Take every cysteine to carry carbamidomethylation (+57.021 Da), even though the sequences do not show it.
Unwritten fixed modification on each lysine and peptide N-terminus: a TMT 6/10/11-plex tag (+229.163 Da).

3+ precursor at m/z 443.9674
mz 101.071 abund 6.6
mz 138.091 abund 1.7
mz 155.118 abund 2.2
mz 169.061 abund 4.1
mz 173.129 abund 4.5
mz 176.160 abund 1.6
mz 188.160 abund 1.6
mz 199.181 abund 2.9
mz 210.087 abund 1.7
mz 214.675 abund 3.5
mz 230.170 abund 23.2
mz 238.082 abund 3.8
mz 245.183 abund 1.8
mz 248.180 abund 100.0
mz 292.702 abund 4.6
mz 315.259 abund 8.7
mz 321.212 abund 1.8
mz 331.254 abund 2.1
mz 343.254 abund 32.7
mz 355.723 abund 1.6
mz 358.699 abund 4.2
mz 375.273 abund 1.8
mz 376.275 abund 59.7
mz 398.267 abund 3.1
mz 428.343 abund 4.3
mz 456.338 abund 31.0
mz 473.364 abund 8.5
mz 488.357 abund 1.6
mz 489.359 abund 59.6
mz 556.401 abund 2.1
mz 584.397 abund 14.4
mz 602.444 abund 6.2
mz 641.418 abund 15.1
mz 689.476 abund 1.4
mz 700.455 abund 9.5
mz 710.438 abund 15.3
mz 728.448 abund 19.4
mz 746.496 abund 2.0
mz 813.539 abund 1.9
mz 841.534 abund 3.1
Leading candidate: LIQGSILK
Match confidence: high, 99%
Molecular formula: C56[13C]8H114N12[15N]2O15
Precursor error: +0.5 ppm
Explained intensity: 67%
Backbone bonds with an ion: 7 of 7
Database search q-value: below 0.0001
Protein's organism: Mus musculus
Order not shown by the fragments: none
Peak annotations: 101.071 = Imm-Q, 230.170 = whole tag, 245.183 = y2 2+, 315.259 = a1, 343.254 = b1, 376.275 = y1, 428.343 = a2, 456.338 = b2, 489.359 = y2, 556.401 = a3, 584.397 = b3, 602.444 = y3, 641.418 = b4, 689.476 = y4, 700.455 = a5, 710.438 = b5-H2O, 728.448 = b5, 746.496 = y5, 813.539 = a6, 841.534 = b6

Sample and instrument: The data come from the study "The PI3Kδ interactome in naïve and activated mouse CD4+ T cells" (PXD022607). Taxonomy: Mus musculus. Sample conditions: material: CD4+ T cell blasts; extract: streptavidin affinity purification; mixed: p110δ-AviTag vs control pull-down, unstimulated vs TCR-stimulated. Digestion enzyme: trypsin. These are HCD spectra acquired on Q Exactive Plus.